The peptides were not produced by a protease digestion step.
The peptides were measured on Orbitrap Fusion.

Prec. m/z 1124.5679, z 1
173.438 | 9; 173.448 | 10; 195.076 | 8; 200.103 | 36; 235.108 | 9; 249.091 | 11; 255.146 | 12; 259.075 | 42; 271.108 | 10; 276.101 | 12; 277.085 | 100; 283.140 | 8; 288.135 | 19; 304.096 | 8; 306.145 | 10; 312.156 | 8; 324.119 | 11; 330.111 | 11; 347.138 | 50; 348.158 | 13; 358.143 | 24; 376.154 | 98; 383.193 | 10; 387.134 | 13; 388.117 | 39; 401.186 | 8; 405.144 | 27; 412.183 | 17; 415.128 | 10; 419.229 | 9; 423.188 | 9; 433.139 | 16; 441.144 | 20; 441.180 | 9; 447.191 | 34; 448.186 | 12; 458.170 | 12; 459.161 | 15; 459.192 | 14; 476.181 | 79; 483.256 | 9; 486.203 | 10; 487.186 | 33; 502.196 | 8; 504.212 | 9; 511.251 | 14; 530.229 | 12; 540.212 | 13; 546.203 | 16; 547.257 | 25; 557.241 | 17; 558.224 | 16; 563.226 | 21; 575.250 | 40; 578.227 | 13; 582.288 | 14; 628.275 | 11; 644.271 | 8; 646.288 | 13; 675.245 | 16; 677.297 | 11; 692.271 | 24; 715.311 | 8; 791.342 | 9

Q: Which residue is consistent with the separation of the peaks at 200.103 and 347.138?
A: The step is 147.035; methionine (M) with oxidation has residue mass 147.035 and matches it.

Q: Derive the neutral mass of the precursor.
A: 1123.561 Da, obtained as 1 × (m/z − 1.00728).

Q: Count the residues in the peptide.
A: 10 amino acid residues.

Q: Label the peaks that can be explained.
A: [(200.103, "b2"), (347.138, "b3"), (476.181, "b4"), (575.250, "b5"), (646.288, "b6"), (283.140, "b3-CH4SO"), (412.183, "b4-CH4SO"), (511.251, "b5-CH4SO"), (557.241, "b5-H2O"), (558.224, "b5-NH3"), (582.288, "b6-CH4SO"), (628.275, "b6-H2O"), (715.311, "b7-H2O"), (448.186, "a4"), (547.257, "a5"), (288.135, "internal ASF-H2O"), (306.145, "internal ASF"), (358.143, "internal M(+15.99)EV-H2O"), (376.154, "internal M(+15.99)EV"), (387.134, "internal QM(+15.99)E-H2O"), (405.144, "internal QM(+15.99)E"), (419.229, "internal ASFL"), (447.191, "internal M(+15.99)EVA"), (504.212, "internal QM(+15.99)EV")]

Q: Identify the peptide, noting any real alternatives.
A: {"AQM(+15.99)EVASFLL": "99%"}

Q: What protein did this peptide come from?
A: Cell division cycle protein 20 homolog (CDC20, Q12834), residues 86 to 95.